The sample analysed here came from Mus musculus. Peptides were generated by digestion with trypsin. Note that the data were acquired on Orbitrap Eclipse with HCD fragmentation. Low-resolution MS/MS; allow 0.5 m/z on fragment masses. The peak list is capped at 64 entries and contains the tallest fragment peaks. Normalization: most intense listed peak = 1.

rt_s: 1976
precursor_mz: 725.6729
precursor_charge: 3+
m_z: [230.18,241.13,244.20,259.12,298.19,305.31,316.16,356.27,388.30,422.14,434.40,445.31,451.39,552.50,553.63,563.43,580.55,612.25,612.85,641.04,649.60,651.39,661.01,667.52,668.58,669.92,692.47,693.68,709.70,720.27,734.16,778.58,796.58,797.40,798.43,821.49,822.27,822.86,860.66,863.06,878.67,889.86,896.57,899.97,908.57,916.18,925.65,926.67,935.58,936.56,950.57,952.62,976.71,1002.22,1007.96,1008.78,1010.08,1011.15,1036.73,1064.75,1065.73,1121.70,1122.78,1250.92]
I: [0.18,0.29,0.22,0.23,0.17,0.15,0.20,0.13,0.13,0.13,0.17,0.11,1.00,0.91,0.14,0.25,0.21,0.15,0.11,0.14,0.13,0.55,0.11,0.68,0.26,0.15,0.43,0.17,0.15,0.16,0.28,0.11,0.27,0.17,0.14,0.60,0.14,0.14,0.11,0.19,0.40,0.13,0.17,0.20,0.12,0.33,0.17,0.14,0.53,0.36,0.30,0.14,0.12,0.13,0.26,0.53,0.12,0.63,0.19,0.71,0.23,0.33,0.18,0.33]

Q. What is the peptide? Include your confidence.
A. (+304.21)-EEEEGGEGEEEDTK(+304.21) 0.99

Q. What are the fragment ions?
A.
451.39 y1
552.50 y2
667.52 y3
796.58 y4
925.65 y5
649.60 y9(2+)
434.40 b1
563.43 b2
692.47 b3
821.49 b4
878.67 b5
935.58 b6
1064.75 b7
1121.70 b8
778.58 y4-H2O
908.57 y5-NH3
553.63 y2 isotope
668.58 y3 isotope
797.40 y4 isotope
936.56 b6 isotope
1065.73 b7 isotope
1122.78 b8 isotope